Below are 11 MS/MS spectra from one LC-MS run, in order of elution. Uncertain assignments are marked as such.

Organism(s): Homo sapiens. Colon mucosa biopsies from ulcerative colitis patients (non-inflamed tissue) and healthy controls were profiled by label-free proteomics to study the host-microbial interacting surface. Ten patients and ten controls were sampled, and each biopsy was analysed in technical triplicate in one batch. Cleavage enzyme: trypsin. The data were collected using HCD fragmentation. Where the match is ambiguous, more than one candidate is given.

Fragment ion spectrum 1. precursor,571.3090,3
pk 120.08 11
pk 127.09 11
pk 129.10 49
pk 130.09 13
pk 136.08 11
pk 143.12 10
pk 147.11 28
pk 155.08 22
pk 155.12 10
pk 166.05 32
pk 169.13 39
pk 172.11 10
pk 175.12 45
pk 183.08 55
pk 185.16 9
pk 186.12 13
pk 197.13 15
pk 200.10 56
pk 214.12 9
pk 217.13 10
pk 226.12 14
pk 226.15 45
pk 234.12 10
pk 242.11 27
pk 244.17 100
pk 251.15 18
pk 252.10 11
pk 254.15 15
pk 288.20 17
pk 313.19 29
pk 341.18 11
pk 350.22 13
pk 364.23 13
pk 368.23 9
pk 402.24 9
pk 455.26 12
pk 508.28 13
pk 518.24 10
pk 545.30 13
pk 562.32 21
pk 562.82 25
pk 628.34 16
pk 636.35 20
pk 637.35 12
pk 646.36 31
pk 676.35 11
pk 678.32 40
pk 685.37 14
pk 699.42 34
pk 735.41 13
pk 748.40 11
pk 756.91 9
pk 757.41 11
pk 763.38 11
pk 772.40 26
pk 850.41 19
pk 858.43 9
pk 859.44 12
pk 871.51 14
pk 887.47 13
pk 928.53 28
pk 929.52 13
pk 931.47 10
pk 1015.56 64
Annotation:
147.11 y1
244.17 y2
402.24 y4
646.36 y6
871.51 y8
928.53 y9
1015.56 y10
508.28 y10^2
756.91 y15^2
200.10 b2
129.10 y1-H2O
130.09 y1-NH3
226.15 y2-H2O
628.34 y6-H2O
748.40 y15-NH3^2
183.08 b2-NH3
172.11 a2
242.11 int SGP
254.15 int GPV
341.18 int SGPV
120.08 F immonium
757.41 y15^2 isotope
Top candidate: AQSGPVR[+0.9840]SGPKPFSAPK
Match confidence: 99%
Calculated mass: 1710.9053 Da

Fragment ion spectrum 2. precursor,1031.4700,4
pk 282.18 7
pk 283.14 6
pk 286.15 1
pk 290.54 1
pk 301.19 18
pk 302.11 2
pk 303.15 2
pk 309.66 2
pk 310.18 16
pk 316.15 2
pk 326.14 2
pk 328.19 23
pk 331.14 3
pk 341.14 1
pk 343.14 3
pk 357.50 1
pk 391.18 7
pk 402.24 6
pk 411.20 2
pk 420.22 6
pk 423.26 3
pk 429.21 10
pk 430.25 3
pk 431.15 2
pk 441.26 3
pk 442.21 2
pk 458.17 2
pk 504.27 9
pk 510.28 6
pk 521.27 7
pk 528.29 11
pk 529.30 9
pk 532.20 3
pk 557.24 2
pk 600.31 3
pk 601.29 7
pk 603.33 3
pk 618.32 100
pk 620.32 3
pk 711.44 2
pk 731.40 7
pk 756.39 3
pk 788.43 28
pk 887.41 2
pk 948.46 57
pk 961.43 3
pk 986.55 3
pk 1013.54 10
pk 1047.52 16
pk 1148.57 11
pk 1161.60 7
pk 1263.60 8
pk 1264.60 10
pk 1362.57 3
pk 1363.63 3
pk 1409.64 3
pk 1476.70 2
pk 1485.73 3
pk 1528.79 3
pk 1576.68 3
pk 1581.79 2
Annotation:
420.22 y4
521.27 y5
618.32 y6
309.66 y6^2
731.40 y7
788.43 y8
948.46 y9
1047.52 y10
1148.57 y11
1263.60 y12
328.19 b3
441.26 b4
600.31 y6-H2O
601.29 y6-NH3
310.18 b3-H2O
423.26 b4-H2O
316.15 int DTV
331.14 int C[+57.0215]GL
1264.60 y12 isotope
Top candidate: EVVLSC[+57.0215]PNGGSLTHTYTHIESC[+57.0215]QC[+57.0215]QDTVC[+57.0215]GLPTGTSR picked at isotope +1
Match confidence: 85%
Runners-up: EVVLSC[+57.0215]PN[+0.9840]GGSLTHTYTHIESC[+57.0215]QC[+57.0215]QDTVC[+57.0215]GLPTGTSR, probability 5%
Calculated mass: 4120.8347 Da

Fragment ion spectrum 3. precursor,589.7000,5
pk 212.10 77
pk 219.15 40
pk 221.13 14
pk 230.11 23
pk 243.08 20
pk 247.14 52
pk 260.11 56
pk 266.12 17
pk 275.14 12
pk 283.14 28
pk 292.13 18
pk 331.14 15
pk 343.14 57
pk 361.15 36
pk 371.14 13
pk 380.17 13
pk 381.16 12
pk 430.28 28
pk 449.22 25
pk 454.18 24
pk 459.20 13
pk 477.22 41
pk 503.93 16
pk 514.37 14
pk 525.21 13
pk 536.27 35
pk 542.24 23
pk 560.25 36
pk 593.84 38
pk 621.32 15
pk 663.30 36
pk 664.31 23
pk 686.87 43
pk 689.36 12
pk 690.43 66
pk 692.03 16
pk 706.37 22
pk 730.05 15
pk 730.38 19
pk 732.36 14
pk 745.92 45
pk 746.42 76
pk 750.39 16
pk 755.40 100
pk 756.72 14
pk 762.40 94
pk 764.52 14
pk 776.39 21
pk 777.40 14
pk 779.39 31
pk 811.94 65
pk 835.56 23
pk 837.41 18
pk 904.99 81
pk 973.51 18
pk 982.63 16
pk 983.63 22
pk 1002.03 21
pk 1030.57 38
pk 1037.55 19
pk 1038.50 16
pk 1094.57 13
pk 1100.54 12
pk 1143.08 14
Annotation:
430.28 y4
690.43 y6
1030.57 y9
593.84 y10^2
686.87 y12^2
755.40 y13^2
503.93 y13^3
811.94 y14^2
904.99 y15^2
973.51 y16^2
1002.03 y17^2
1037.55 y18^2
692.03 y18^3
1094.57 y19^2
730.05 y19^3
1143.08 y20^2
762.40 y20^3
331.14 b3
459.20 b4
560.25 b5
542.24 b5-H2O
212.10 int PN
230.11 int QT
260.11 int QM
266.12 int AGH
283.14 int PNA
343.14 int MQT-H2O
361.15 int MQT
380.17 int NAGH
477.22 int PNAGH
663.30 int PNAGHW
Top candidate: AQMQTVPNAGHWIHADRPQDFIAAIR picked at isotope +1
Match confidence: 65%
Runners-up: AQMQTVPN[+0.9840]AGHWIHADRPQDFIAAIR, probability 25%
Deamidation and a 13C precursor both add about 1 Da.

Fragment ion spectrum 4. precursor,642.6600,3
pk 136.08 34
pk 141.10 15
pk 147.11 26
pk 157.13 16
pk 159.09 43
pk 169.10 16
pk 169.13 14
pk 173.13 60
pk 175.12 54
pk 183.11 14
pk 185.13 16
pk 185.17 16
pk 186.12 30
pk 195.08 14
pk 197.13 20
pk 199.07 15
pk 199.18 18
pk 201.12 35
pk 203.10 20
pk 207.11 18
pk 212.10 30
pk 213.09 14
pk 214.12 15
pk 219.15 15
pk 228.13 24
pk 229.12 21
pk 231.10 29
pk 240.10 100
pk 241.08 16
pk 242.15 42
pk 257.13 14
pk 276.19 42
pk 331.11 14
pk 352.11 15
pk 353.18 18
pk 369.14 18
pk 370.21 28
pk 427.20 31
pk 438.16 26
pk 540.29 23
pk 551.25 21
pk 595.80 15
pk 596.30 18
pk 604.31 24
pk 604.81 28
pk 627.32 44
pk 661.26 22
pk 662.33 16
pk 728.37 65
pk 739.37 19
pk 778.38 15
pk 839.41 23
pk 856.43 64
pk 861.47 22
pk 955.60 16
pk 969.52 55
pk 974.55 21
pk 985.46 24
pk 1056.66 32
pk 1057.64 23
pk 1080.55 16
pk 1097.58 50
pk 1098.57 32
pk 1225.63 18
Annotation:
175.12 y1
427.20 y3
540.29 y4
627.32 y5
728.37 y6
856.43 y7
969.52 y8
1097.58 y9
1225.63 y10
839.41 y7-NH3
1080.55 y9-NH3
604.31 y10-H2O^2
240.10 b2-H2O
241.08 b2-NH3
369.14 b3-H2O
370.21 int IQQ
604.81 y10-H2O^2 isotope
Top candidate: EQESIIQQLQTSLHDR picked at isotope +1
Match confidence: 85%
Calculated mass: 1923.9650 Da

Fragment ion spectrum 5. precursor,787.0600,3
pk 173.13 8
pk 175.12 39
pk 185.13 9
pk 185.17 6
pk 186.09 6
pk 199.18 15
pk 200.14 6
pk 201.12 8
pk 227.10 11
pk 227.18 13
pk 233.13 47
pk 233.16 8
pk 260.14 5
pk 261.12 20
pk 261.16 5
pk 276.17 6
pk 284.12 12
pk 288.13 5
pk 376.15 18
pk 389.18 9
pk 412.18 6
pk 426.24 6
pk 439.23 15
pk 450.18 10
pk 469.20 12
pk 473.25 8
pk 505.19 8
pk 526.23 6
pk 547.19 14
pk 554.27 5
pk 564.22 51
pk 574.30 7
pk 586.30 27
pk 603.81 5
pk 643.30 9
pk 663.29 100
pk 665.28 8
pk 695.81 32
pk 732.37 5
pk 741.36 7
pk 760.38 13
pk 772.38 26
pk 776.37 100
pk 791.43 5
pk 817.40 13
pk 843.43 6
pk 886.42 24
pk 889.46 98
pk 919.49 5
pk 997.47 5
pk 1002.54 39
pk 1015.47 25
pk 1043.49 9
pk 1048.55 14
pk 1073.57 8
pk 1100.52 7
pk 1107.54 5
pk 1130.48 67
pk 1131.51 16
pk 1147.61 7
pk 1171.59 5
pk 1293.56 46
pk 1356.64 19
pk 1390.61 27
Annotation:
175.12 y1
450.18 y3
564.22 y4
663.29 y5
776.37 y6
889.46 y7
1002.54 y8
1073.57 y9
200.14 b2
473.25 b4
574.30 b5
760.38 b6
817.40 b7
1043.49 b9
1100.52 b10
643.30 b12^2
1356.64 b13
547.19 y4-NH3
186.09 int GQ
199.18 int IL-CO
227.10 int PE
227.18 int IL
260.14 int WT-CO
284.12 int GPE
288.13 int WT
412.18 int PEGQ
469.20 int PEGQG
Top candidate: KASWTWGPEGQGAILLVNC[+57.0215]DR picked at isotope +1
Match confidence: 90%
Calculated mass: 2357.1586 Da
Likely also present: LAPYDENWFYTR, 2+, precursor 787.87. Ions: b2 185.13, y2 276.17, y3 439.23, y4 586.30, y5 772.38, y6 886.42, y7 1015.47, y9 1293.56, y10 1390.61

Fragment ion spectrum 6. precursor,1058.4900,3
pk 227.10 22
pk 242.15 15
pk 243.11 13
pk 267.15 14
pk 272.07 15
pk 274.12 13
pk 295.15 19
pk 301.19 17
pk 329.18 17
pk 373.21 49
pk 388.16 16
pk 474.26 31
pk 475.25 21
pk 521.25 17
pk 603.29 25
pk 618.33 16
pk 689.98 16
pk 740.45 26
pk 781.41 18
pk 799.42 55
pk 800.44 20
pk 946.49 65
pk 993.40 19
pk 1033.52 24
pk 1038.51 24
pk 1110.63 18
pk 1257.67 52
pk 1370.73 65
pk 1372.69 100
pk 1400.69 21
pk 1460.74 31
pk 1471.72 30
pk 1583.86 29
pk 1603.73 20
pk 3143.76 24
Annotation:
373.21 y3
474.26 y4
603.29 y5
799.42 y7
946.49 y8
1033.52 y9
1372.69 y12
388.16 b3
993.40 b8
781.41 y7-H2O
272.07 b2-NH3
227.10 int PE
274.12 int C[+57.0215]L
Top candidate: QC[+57.0215]VC[+57.0215]PQGYVGYQC[+57.0215]LSPLESFPVETPEK picked at isotope +1
Match confidence: 90%
Calculated mass: 3171.4351 Da

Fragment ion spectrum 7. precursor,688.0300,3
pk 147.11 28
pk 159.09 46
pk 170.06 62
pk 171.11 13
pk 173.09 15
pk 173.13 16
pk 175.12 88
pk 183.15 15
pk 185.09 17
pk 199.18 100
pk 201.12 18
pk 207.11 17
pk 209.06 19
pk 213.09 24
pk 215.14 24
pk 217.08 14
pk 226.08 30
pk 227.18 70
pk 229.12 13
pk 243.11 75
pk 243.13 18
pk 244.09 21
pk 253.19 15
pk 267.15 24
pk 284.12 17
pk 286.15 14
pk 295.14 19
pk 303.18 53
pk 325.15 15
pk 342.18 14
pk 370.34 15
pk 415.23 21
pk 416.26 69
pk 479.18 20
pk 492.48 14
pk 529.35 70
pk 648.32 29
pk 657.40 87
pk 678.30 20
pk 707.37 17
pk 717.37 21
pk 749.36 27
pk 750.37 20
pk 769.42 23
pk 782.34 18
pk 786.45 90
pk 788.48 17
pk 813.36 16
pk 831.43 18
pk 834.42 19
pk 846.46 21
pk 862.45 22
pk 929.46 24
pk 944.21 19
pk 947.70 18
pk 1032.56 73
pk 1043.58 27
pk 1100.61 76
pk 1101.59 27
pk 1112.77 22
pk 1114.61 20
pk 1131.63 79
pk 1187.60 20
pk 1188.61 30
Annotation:
175.12 y1
303.18 y2
416.26 y3
529.35 y4
657.40 y5
786.45 y6
1043.58 y9
1100.61 y10
227.18 b2
286.15 y2-NH3
769.42 y6-NH3
199.18 a2
243.11 int QGG
479.18 int FSED
Top candidate: LLFSEDQQGGSLEQLLQR picked at isotope +1
Match confidence: 90%
Calculated mass: 2060.0538 Da

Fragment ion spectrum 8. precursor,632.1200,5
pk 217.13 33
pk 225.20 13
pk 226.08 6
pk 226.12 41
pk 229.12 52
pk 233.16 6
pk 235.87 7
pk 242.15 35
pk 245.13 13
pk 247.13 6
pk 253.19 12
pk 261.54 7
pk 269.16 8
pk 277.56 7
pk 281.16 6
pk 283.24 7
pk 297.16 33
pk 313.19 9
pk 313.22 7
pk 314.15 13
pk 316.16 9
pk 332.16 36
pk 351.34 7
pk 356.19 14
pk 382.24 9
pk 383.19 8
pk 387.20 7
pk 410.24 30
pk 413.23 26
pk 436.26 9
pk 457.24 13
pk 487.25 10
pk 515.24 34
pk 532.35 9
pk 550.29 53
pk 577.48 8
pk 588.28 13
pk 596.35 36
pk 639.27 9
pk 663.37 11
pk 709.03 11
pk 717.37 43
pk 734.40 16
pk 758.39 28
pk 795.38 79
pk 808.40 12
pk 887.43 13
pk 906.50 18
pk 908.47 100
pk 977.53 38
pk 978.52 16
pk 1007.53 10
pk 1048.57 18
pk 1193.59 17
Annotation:
413.23 y3
550.29 y4
663.37 y5
734.40 y6
906.50 y8
977.53 y9
1048.57 y10
808.40 y15^2
978.52 y19^2
229.12 b2
515.24 b5
717.37 y6-NH3
487.25 a5
226.12 int PAG
242.15 int GAL
297.16 int QAP
313.19 int AGAL
314.15 int PFS-H2O
332.16 int PFS
410.24 int PAGAL
Top candidate: DLSQAPFSWPAGALVAQAC[+57.0215]HAATAALHTHR picked at isotope +1
Match confidence: 90%
Calculated mass: 3154.5519 Da

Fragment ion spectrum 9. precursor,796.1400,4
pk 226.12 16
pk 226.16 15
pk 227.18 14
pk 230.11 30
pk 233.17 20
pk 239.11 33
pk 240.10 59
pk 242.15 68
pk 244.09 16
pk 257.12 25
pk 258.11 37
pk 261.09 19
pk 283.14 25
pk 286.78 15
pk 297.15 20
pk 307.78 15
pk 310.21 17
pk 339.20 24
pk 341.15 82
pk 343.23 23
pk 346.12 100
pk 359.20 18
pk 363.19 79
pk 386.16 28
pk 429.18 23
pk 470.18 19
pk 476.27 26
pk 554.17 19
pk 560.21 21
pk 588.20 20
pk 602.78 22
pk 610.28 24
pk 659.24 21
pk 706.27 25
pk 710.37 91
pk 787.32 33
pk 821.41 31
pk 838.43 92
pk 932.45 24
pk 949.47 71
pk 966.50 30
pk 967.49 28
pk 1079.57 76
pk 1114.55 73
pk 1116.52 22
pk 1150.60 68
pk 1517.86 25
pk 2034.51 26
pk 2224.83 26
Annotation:
363.19 y3
476.27 y4
710.37 y6
838.43 y7
966.50 y8
1079.57 y9
1150.60 y10
346.12 b3
706.27 b6
821.41 y7-NH3
949.47 y8-NH3
588.20 b5-NH3
787.32 b7-H2O
227.18 int LL
230.11 int QT
240.10 int QE-H2O
242.15 int QL
257.12 int QQ
258.11 int QE
261.09 int EM
386.16 int QQE
Top candidate: SEEMQTVQQEQLLQETQALQQSFLSEK picked at isotope +1
Match confidence: 80%

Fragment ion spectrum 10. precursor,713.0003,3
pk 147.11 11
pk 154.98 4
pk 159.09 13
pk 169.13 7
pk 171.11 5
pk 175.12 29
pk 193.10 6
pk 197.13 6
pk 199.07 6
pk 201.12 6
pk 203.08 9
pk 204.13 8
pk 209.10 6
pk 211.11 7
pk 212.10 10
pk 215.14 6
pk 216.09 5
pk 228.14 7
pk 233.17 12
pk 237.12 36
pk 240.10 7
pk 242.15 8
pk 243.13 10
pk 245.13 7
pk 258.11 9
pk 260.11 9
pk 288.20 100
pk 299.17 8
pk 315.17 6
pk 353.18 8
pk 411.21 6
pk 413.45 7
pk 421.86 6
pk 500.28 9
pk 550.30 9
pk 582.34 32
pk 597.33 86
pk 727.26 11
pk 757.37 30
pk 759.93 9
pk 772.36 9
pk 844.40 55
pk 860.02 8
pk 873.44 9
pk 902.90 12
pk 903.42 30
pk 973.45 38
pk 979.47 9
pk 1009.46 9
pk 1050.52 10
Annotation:
175.12 y1
288.20 y2
500.28 y4
597.33 y5
299.17 y5^2
757.37 y6
844.40 y7
973.45 y8
203.08 b2
903.42 b8
215.14 int EL-CO
240.10 int QE-H2O
242.15 int LQ
243.13 int EL
258.11 int QE
260.11 int MQ
Top candidate: AMMQELQAFLESC[+57.0215]PPDLR picked at isotope +1
Match confidence: 85%
Calculated mass: 2134.9850 Da

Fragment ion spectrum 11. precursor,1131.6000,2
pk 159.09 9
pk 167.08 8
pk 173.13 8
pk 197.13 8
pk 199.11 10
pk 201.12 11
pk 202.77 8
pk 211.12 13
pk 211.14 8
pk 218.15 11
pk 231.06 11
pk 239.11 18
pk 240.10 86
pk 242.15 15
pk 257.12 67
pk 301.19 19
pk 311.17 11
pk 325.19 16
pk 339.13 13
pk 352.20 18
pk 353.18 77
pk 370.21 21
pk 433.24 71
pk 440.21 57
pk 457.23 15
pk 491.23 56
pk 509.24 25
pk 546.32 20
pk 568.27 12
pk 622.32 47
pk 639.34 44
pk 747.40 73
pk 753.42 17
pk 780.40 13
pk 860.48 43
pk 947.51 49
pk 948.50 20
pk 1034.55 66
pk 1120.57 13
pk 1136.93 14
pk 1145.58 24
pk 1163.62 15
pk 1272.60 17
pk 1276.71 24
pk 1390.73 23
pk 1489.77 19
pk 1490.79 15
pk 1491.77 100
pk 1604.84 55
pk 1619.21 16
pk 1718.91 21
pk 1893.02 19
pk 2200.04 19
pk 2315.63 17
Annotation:
218.15 y2
433.24 y4
546.32 y5
747.40 y7
860.48 y8
947.51 y9
1034.55 y10
1390.73 y13
1491.77 y14
1604.84 y15
257.12 b2
370.21 b3
457.23 b4
201.12 y2-NH3
1145.58 y11-NH3
239.11 b2-H2O
240.10 b2-NH3
352.20 b3-H2O
353.18 b3-NH3
440.21 b4-NH3
639.34 b6-H2O
753.42 b7-NH3
242.15 int QL
Top candidate: QQLSSLITDLQSSISNLSQAK picked at isotope +1
Match confidence: 90%
Calculated mass: 2260.1911 Da